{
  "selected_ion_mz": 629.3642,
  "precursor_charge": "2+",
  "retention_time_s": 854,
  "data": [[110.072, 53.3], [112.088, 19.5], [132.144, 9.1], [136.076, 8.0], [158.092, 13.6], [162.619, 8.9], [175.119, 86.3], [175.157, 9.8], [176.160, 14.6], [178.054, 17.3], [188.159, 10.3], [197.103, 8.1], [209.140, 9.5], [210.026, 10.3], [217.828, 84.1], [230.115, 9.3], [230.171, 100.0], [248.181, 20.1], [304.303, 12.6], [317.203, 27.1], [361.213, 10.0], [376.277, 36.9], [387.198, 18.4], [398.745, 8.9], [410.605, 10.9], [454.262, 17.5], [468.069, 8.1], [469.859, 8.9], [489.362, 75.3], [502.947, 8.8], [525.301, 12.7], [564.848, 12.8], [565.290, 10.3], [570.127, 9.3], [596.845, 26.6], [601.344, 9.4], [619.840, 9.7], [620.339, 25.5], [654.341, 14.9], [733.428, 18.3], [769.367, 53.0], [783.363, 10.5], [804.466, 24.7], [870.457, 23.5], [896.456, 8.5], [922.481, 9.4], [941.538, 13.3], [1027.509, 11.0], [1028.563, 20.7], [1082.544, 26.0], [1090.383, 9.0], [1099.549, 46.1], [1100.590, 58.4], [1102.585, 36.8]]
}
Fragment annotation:
ion	m/z
y1	376.277
y2	489.362
y4	733.428
y5	804.466
y6	941.538
b1	317.203
b2	454.262
b3	525.301
b4	654.341
b5	769.367
immonium H	110.072
whole tag	230.171
Potential peptides:
* [+229.1629]-SHAEDLK[+229.1629] (prob. 99%)
Molecular formula: C49[13C]8H94N12[15N]2O17 | Mass error: +0.6 ppm | Share of listed intensity explained: 36% | Cleavages seen: 6 of 6 | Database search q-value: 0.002 | Observed mass: 1256.714 Da

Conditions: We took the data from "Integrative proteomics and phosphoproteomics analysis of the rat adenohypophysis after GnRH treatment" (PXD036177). Organism of origin: Rattus norvegicus. Sample details: material: adenohypophysis; multiplexed conditions: negative control and GnRH (gonadorelin) treated. The proteins were cleaved with trypsin. Tandem mass spectra were obtained on Q Exactive HF by means of HCD fragmentation.